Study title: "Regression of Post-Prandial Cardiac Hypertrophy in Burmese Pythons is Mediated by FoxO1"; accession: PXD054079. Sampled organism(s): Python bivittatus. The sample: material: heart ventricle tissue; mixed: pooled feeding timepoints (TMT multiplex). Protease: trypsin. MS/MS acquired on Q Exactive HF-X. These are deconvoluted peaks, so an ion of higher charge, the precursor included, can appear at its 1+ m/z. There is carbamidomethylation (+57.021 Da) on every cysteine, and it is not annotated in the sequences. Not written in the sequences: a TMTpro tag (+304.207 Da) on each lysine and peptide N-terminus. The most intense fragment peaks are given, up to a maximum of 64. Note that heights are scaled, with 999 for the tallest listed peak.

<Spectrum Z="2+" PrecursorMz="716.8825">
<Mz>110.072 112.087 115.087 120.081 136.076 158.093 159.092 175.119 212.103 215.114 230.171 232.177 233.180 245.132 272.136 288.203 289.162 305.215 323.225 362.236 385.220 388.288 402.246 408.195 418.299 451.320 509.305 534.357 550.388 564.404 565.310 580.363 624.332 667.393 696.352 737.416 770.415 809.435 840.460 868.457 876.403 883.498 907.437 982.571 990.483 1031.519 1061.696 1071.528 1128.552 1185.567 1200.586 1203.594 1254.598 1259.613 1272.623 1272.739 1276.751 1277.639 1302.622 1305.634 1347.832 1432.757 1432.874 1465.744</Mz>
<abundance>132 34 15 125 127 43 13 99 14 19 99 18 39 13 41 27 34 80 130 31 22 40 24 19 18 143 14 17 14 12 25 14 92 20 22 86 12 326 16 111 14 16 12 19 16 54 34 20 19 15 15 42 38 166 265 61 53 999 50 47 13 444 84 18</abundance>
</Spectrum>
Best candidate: GFDLMYIGGR [very strong]
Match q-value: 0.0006
Species: Python bivittatus
Precursor neutral mass: 1431.750 Da
Assigned peaks: 112.087 [R-NH3 immonium], 120.081 [F immonium], 136.076 [Y immonium], 158.093 [y1-NH3], 175.119 [y1], 215.114 [y2-NH3], 272.136 [y3-NH3], 289.162 [y3], 305.215 [cleaved tag], 362.236 [b1], 385.220 [y4-NH3], 402.246 [y4], 408.195 [internal LMY], 509.305 [b2], 565.310 [y5], 624.332 [b3], 696.352 [y6], 737.416 [b4], 809.435 [y7], 840.460 [a5], 868.457 [b5], 907.437 [y8-NH3], 1031.519 [b6], 1071.528 [y9], 1432.757 [precursor]